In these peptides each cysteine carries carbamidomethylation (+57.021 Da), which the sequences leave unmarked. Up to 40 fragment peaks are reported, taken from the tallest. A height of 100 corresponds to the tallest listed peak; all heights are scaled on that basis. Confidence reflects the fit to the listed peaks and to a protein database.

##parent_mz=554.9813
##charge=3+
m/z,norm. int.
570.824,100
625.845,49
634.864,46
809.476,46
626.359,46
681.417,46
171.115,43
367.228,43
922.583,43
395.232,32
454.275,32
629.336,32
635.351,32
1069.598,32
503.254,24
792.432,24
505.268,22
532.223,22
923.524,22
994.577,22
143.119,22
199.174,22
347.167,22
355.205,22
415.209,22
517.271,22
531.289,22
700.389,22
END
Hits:
1) [-17.0265]-QLGLQAFLQNLVAHK: 0.99
PTMs: cyclisation to pyroglutamate on the N-terminus | Chemical formula: C77H123N21O20 | Bonds covered: 7 of 14 | Source protein: Sorting nexin-16 (SNX16, P57768) | Protein positions: 185-199 | Organism: Homo sapiens | Measured neutral mass: 1661.922 Da
Annotated peaks: 143.119 (int LG-28) | 171.115 (int LG) | 355.205 (y3) | 395.232 (b4) | 454.275 (y4) | 505.268 (b5-18) | 570.824 (y10(2+)) | 634.864 (y11(2+)) | 681.417 (y6) | 792.432 (y7-17) | 809.476 (y7) | 1069.598 (y9)

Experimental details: This sample is of Homo sapiens origin. Digestion of the proteins employed trypsin. Spectra from TripleTOF 5600.